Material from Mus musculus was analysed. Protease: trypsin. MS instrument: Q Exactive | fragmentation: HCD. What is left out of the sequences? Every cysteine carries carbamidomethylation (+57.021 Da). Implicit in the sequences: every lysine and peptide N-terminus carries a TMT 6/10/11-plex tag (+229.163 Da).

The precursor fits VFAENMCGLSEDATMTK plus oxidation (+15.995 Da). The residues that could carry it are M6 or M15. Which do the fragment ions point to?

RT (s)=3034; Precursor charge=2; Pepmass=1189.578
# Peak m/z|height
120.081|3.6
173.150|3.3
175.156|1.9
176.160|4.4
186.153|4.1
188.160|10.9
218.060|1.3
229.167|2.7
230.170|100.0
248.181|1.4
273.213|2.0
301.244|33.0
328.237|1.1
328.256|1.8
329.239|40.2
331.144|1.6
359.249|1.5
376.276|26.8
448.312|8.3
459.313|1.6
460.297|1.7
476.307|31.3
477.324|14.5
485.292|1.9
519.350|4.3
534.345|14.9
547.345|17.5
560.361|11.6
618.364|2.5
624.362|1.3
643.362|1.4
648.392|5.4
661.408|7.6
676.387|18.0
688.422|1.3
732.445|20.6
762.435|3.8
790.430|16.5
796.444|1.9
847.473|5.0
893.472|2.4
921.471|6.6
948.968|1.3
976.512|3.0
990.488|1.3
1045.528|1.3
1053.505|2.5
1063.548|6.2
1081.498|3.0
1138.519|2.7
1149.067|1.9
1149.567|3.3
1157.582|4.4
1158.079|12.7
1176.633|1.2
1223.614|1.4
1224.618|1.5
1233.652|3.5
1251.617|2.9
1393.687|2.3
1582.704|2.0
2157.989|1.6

Site = M15; peptide = VFAENMCGLSEDATM[Oxidation]TK. With the modification on M15 there is a fit to b6 at 921.471, b7 at 1081.498 and b9 at 1251.617; with it on M6 there is not.

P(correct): 0.99
Interpreted peaks: cleaved tag 230.170, b1 329.239, a1 301.244, b2 476.307, y1 376.276, y5-CH4SO 732.445, b4 676.387, b3 547.345, b5 790.430, y2 477.324, y3-CH4SO 560.361, a2 448.312, y4-CH4SO 661.408, b6 921.471, y8-CH4SO 1063.548, a4 648.392, y6-CH4SO 847.473, precursor-CH4SO^2 1157.582, a3 519.350, a5 762.435, immonium F 120.081, y10-CH4SO 1233.652, y7-CH4SO 976.512, b7 1081.498, b9 1251.617, b8 1138.519, a7 1053.505, a6 893.472, y11-CH4SO 1393.687, b12 1582.704, y5 796.444, y2-NH3 460.297, int(CGL) 331.144, y2-H2O 459.313, y9-NH3+i 1224.618, y1-NH3 359.249, y9-NH3 1223.614, int(CG) 218.060, y3 624.362, y9-CH4SO 1176.633